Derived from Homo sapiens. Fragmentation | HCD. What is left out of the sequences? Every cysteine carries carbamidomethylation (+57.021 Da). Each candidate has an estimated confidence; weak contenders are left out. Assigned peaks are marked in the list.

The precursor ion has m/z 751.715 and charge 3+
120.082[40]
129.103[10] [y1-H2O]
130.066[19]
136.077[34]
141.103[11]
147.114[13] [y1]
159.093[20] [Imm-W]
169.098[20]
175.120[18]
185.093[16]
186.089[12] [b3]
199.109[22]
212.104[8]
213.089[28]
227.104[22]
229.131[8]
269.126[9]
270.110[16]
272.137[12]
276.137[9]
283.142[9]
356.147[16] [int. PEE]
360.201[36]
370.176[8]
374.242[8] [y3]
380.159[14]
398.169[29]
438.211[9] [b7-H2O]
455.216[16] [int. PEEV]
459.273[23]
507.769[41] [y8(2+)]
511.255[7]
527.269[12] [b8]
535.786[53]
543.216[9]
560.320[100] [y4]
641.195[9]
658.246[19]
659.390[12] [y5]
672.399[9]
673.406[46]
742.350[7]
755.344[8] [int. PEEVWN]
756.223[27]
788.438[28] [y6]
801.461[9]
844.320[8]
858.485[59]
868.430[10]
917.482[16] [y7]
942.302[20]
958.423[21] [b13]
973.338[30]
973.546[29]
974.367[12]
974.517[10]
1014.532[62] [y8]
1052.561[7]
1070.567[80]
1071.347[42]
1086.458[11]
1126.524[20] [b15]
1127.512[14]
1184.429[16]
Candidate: GAGAGAAASSAADPAIPEEVWNIK (0.90)
Modified residues: none
Bond coverage: 11 of 23
From protein: Serine/threonine-protein kinase B-raf (BRAF, P15056)
Protein positions: 28-51
Protein's organism: Homo sapiens
Residues whose order the peaks leave open: G1-G3, A4-A8, S9-D13, P14-A15, N22-I23